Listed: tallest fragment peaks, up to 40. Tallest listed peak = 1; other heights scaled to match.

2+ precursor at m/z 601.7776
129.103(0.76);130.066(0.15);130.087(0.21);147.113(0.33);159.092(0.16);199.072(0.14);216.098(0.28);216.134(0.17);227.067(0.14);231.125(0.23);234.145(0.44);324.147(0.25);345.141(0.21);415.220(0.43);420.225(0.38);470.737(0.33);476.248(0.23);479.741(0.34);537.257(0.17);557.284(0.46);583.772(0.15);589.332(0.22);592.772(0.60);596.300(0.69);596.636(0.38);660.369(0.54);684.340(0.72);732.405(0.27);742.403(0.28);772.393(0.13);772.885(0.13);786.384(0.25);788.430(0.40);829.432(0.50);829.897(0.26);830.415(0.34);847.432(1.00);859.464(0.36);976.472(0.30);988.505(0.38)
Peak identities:
| m/z | ion |
|---|---|
| 147.113 | y1 |
| 234.145 | y2 |
| 420.225 | y3 |
| 557.284 | y4 |
| 742.403 | y6 |
| 829.432 | y7 |
| 415.220 | y7^2 |
| 479.741 | y8^2 |
| 537.257 | y9^2 |
| 129.103 | y1-H2O |
| 130.087 | y1-NH3 |
| 216.134 | y2-H2O |
| 470.737 | y8-H2O^2 |
| 227.067 | b2-H2O |
| 592.772 | precursor-H2O^2 |
| 159.092 | immonium W |
Best match: EDESGKHWSK [near certain, 99%]
Modifications: none | Chemical formula: C51H75N15O19 | Intensity explained: 42% | Species: Homo sapiens | Neutral mass: 1201.541 Da | Order not shown by the fragments: G5-K6

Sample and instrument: This one is from Homo sapiens. Ion dissociation was performed by HCD.